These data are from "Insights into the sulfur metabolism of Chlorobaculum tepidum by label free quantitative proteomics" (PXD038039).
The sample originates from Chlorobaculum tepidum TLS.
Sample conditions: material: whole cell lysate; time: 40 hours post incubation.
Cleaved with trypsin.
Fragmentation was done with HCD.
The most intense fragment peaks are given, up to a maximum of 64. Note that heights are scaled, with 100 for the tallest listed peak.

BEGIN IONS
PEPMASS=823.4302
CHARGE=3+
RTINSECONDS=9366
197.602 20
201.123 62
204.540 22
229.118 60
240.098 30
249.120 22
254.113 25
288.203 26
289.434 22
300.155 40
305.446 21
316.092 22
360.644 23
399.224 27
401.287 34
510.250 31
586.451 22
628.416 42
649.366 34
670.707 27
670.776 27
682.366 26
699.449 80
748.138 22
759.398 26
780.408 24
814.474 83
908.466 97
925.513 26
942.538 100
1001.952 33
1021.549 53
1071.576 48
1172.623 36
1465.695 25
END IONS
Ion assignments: 288.203 y2 +LR, 401.287 y3 +L, 628.416 y5 +NL, 699.449 y6 +A, 814.474 y7 +D, 942.538 y8 +Q, 1071.576 y9 +E, 1172.623 y10 +T, 229.118 b2 +ID, 300.155 b3 +A, 399.224 b4 +V, 649.366 b6 +IH, 780.408 b7 +M, 908.466 b9 +GA, 1021.549 b10 +I, 925.513 y8-NH3, 201.123 a2
Plausible peptides: {"IDAVIHMGAISSTTEQDANLLLR": "99%"}
Molecular formula: C105H178N30O36S | Theoretical neutral mass: 2467.2741 Da | Matched intensity: 66% | Protein's organism: Chlorobaculum tepidum | Observed mass: 2467.269 Da | Stretches of unproven order: I1-D2, I5-H6, G8-A9, S11-T13, N19-L20, L22-R23